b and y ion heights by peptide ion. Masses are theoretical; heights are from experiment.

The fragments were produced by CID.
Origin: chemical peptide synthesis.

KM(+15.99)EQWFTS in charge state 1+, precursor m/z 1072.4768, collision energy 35
405.18	7	b3
533.24	6	b4
540.25	2	y4
668.30	8	y5
719.32	35	b5
797.35	4	y6
866.39	83	b6
944.38	11	y7
967.43	100	b7

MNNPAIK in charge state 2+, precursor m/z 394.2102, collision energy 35
147.11	14	y1
246.09	49	b2
260.20	19	y2
271.67	3	y5^2+
328.69	3	y6^2+
331.23	5	y3
360.13	17	b3
428.29	42	y4
457.19	3	b4
528.22	10	b5
542.33	100	y5
641.31	13	b6
656.37	87	y6

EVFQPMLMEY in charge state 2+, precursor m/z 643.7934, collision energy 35
182.08	3	y1
229.12	2	b2
311.12	12	y2
376.19	4	b3
442.16	62	y3
504.25	44	b4
555.25	12	y4
601.30	3	b5
686.29	1	y5
732.34	15	b6
783.34	80	y6
845.42	100	b7
911.40	5	y7
976.46	33	b8
1105.51	39	b9

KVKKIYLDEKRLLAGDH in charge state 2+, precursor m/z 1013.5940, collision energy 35
484.36	1	b4
597.44	1	b5
760.51	2	b6
781.43	3	y7
814.52	3	b13^2+
850.04	4	b14^2+
873.59	4	b7
878.55	3	b15^2+
909.53	4	y8
936.06	100	b16^2+
949.55	2	y16^2+
988.62	8	b8
1038.57	4	y9
1117.66	4	b9
1153.60	3	y10
1245.76	2	b10
1266.68	1	y11
1401.86	1	b11
1429.74	4	y12
1542.83	1	y13
1628.03	2	b13
1871.11	1	b16

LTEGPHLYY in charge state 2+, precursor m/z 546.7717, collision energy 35
182.08	28	y1
215.14	31	b2
344.18	5	b3
345.14	19	y2
346.67	2	y5^2+
401.20	4	b4
439.71	23	y7^2+
456.23	28	b8^2+
458.23	3	y3
490.23	14	y8^2+
595.29	3	y4
635.31	5	b6
692.34	13	y5
748.40	17	b7
749.36	60	y6
878.40	100	y7
911.46	81	b8
979.45	16	y8

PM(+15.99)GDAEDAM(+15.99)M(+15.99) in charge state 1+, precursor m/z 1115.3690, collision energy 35
417.14	17	b4
488.18	6	b5
499.15	5	y4
617.22	45	b6
628.20	2	y5
699.23	33	y6
732.25	100	b7
803.29	35	b8
814.26	4	y7
871.28	26	y8
950.32	51	b9

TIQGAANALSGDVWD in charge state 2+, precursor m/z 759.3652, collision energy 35
320.12	25	y2
343.20	6	b3
400.22	6	b4
419.19	9	y3
471.26	8	b5
534.22	11	y4
542.29	13	b6
591.24	25	y5
656.34	21	b7
678.27	100	y6
727.37	70	b8
791.36	23	y7
840.46	57	b9
862.39	11	y8
927.49	15	b10
976.44	21	y9
984.51	6	b11
1047.47	13	y10
1099.54	9	b12
1175.53	8	y12
1198.61	51	b13